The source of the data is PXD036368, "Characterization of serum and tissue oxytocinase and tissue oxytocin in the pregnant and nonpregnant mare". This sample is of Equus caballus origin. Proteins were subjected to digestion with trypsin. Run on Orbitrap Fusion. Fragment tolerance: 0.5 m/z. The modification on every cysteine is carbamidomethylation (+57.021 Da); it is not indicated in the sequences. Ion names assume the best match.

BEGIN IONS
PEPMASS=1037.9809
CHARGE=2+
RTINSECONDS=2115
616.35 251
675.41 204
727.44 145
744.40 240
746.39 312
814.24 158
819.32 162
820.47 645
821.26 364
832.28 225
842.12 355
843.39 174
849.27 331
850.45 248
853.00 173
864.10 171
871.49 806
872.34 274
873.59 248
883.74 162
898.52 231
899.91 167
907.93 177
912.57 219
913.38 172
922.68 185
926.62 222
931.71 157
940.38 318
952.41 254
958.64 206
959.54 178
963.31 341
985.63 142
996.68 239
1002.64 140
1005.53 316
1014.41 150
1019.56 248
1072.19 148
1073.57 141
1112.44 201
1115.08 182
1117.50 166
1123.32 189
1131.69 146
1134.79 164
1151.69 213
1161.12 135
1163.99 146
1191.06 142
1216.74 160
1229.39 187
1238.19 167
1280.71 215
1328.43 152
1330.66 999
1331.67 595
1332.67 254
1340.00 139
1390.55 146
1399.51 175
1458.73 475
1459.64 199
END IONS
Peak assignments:
- 963.31: y8
- 1390.55: y12
- 814.24: b8
- 1112.44: b11 +QAV
Proposed sequence: SLNEGAIEQAVSEEAEDQR, probability 50%; or something unlisted, probability 50%